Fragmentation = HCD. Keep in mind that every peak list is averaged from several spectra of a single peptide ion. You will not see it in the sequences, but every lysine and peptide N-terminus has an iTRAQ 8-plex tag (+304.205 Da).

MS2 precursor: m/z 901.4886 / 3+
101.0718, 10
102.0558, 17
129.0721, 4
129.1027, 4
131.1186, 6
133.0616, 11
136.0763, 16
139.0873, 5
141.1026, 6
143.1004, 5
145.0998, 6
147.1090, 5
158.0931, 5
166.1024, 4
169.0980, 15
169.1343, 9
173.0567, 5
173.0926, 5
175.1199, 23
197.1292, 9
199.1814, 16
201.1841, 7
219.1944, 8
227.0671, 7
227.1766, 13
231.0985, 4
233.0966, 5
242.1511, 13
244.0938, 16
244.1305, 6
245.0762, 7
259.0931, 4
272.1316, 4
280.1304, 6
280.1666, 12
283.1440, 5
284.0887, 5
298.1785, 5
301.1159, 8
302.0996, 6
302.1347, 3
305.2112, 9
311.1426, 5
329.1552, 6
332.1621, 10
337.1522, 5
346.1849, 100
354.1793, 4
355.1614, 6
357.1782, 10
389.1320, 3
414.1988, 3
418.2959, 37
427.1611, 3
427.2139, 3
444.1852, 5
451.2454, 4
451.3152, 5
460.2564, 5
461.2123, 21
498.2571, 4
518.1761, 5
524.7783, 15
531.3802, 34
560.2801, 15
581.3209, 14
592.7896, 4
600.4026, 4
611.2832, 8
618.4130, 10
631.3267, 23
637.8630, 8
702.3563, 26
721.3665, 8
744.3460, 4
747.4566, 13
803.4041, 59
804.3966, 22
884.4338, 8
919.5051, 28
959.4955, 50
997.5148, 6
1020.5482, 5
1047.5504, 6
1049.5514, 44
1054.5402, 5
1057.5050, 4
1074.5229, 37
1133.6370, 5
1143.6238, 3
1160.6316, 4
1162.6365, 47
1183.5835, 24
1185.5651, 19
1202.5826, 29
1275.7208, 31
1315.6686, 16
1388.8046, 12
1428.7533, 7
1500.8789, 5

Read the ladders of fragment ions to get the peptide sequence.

The 3+ precursor ion, m/z 901.4886, has neutral mass 2701.444 Da.

y ions: C-terminus first, starting mass water plus a proton (19.018):
y1 175.1199: +156.1021 = R
y3 346.1849: +171.0650 = a gap consistent with G + N
y4 461.2123: +115.0274 = D
y5 560.2801: +99.0678 = V
y6 631.3267: +71.0466 = A
y7 702.3563: +71.0296 = A
y8 803.4041: +101.0478 = T
y? 959.4955: +156.0914 = a gap consistent with R, or G + V
y? 1074.5229: +115.0274 = D
y? 1202.5826: +128.0597 = Q
y? 1315.6686: +113.0860 = L/I
y? 1428.7533: +113.0847 = L/I
Taking the last y ion from MH+ leaves 1273.70 = a gap, left open

b ladder as read from the N-terminus, with a proton (1.007) as the base:
b1 418.2959: +417.2886 = L/I with the terminal +304.21
b2 531.3802: +113.0843 = L/I
b3 618.4130: +87.0328 = S
b4 747.4566: +129.0436 = E
b6 919.5051: +172.0485 = a gap consistent with D + G
b? 1500.8789: +581.3738 = a gap, left open

The complement of y 1428.7533 lies 355.20 from b 919.5051: a gap, left open

Result: LLSE[172.0485 Da][355.20 Da]LLQD[156.0914 Da]TAAVD[171.0650 Da]R, incomplete where a mass is shown. Leu and Ile weigh the same, so both are written L.

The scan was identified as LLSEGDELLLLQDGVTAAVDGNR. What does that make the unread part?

172.0485: GD, 172.048 by calculation
355.20: ELL, 355.211 by calculation
156.0914: GV, 156.090 by calculation
171.0650: GN, 171.064 by calculation
The whole peptide comes to 2701.444 Da, against 2701.444 measured.

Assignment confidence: confident
Assigned peaks: imm Q = 101.0718 | imm E = 102.0558 | internal TA-CO = 145.0998 | y1-NH3 = 158.0931 | internal GD = 173.0567 | internal TA = 173.0926 | y1 = 175.1199 | internal LL-CO = 199.1814 | internal DE-H2O = 227.0671 | internal LL = 227.1766 | internal LQ = 242.1511 | internal QD = 244.0938 | internal TAA = 244.1305 | internal DE = 245.0762 | internal EGD-H2O = 284.0887 | internal QDG = 301.1159 | internal EGD = 302.0996 | whole tag = 305.2112 | y3-NH3 = 329.1552 | y3 = 346.1849 | internal LQD = 357.1782 | internal SEGD = 389.1320 | internal LQDG = 414.1988 | b1 = 418.2959 | y4-NH3 = 444.1852 | y4 = 461.2123 | b2 = 531.3802 | y5 = 560.2801 | y12-H2O^2+ = 592.7896 | b3-H2O = 600.4026 | b3 = 618.4130 | y6 = 631.3267 | y7 = 702.3563 | b4 = 747.4566 | y8 = 803.4041 | y8 isotope = 804.3966 | b6 = 919.5051 | y10 = 959.4955 | y11-NH3 = 1057.5050 | y11 = 1074.5229 | b8-H2O = 1143.6238 | y12-NH3 = 1185.5651 | y12 = 1202.5826 | y13 = 1315.6686 | y14 = 1428.7533 | b11 = 1500.8789